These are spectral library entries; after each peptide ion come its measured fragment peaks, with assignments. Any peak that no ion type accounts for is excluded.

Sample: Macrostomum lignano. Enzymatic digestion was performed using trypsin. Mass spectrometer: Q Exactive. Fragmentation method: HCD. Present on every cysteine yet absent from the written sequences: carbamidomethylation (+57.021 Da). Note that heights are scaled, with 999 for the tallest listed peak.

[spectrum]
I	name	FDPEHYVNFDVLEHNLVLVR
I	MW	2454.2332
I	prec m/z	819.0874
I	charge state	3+
m=1567.847 i=49 (y13)
m=1363.598 i=110 (b11)
m=1306.745 i=125 (y11)
m=1264.522 i=150 (b10)
m=1191.726 i=64 (y10)
m=1092.656 i=244 (y9)
m=1002.435 i=231 (b8)
m=984.034 i=42 (y16++)
m=979.571 i=381 (y8)
m=915.498 i=137 (y15++)
m=888.388 i=50 (b7)
m=850.527 i=457 (y7)
m=833.966 i=131 (y14++)
m=789.317 i=103 (b6)
m=784.436 i=124 (y13++)
m=761.323 i=38 (a6)
m=731.720 i=223 (y18+++)
m=727.413 i=45 (y12++)
m=713.467 i=490 (y6)
m=599.425 i=205 (y5)
m=596.363 i=138 (y10++)
m=546.831 i=106 (y9++)
m=527.225 i=52 (int PEHY)
m=501.720 i=128 (b8++)
m=486.340 i=119 (y4)
m=481.283 i=55 (y8-H2O++)
m=425.767 i=285 (y7++)
m=387.272 i=118 (y3)
m=377.145 i=100 (int NFD)
m=364.162 i=208 (int PEH)
m=301.130 i=173 (int HY)
m=273.135 i=63 (int HY-CO)
m=267.110 i=96 (int EH)
m=263.103 i=200 (b2)
m=262.119 i=63 (int NF)
m=252.109 i=45 (int HN)
m=243.135 i=39 (int LE)
m=235.108 i=201 (a2)
m=227.103 i=102 (int PE)
m=214.119 i=43 (int VN)
m=213.160 i=119 (int VL)
m=199.108 i=158 (int PE-CO)
m=185.165 i=96 (int VL-CO)
m=175.119 i=348 (y1)
m=136.076 i=145 (imm. Y)
m=120.081 i=504 (imm. F)
m=110.072 i=999 (imm. H)
Estimated probability: 0.99

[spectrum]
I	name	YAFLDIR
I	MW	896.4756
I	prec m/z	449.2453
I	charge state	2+
m=734.421 i=195 (y6)
m=663.383 i=340 (y5)
m=646.355 i=18 (y5-NH3)
m=516.314 i=86 (y4)
m=403.230 i=105 (y3)
m=386.204 i=22 (y3-NH3)
m=382.176 i=17 (b3)
m=376.187 i=40 (int FLD)
m=288.203 i=801 (y2)
m=271.176 i=48 (y2-NH3)
m=261.160 i=25 (int FL)
m=235.108 i=174 (b2)
m=233.165 i=68 (int FL-CO)
m=219.113 i=38 (int AF)
m=207.113 i=518 (a2)
m=191.118 i=35 (int AF-CO)
m=175.119 i=134 (y1)
m=158.093 i=22 (y1-NH3)
m=136.076 i=999 (imm. Y)
m=120.081 i=576 (imm. F)
Estimated probability: 0.99